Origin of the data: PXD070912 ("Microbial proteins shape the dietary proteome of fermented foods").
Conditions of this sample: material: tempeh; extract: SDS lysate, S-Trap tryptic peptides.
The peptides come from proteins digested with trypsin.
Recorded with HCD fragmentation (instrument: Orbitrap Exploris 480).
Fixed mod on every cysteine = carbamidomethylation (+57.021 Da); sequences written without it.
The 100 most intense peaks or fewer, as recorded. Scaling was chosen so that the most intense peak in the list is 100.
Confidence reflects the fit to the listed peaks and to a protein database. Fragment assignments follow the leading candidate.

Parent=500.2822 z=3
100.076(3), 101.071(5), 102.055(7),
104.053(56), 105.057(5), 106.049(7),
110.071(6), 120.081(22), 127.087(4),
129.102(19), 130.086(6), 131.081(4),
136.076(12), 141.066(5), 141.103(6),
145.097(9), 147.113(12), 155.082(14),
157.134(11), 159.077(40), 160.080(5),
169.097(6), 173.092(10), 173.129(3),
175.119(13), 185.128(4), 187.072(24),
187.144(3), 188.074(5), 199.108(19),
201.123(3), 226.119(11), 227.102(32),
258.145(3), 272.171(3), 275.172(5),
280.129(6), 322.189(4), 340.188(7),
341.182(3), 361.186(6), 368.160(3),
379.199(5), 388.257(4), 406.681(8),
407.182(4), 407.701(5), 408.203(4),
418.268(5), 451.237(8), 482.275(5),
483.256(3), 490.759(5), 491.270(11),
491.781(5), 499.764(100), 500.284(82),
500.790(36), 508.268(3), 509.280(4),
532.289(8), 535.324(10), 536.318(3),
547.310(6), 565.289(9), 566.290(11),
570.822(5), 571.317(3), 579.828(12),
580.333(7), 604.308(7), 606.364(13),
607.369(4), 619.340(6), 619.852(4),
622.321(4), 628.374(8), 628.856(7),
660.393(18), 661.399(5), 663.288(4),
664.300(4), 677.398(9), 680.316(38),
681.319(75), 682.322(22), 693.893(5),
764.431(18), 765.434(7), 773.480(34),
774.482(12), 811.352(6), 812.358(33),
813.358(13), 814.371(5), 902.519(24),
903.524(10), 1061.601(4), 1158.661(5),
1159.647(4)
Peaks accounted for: y1+ +K (147.113) | y2+ +Q (275.172) | y3+ +L (388.257) | y4+ +F (535.324) | y5+ +A (606.364) | y6+ +A (677.398) | y7+ +S (764.431) | y10+ +PSL (1061.601) | y11+ +P (1158.661) | y11++ (579.828) | b2+ +AT (173.092) | b4+ +AP (341.182) | b7+ +PPS (622.321) | y1-H2O+ (129.102) | y1-NH3+ (130.086) | y2-NH3+ (258.145) | y11-H2O++ (570.822) | b2-H2O+ (155.082) | b3-H2O+ (226.119) | b7-H2O+ (604.308) | a2+ (145.097) | parent+++ (500.284) | internal PPPS (379.199) | imm(Q) (101.071) | imm(F) (120.081) | y11++ isotope (580.333) | y5+ isotope (607.369) | y7+ isotope (765.434)
What it could be:
- ATAPPPSLSAAFLQK (0.99)
Elemental formula: C69H111N17O20
Calculated mass: 1497.8191 Da
Share of listed intensity explained: 26%
Cleavages seen: 11 of 14
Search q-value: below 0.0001
Order taken from the database: A1-T2, A3-P4, P6-S7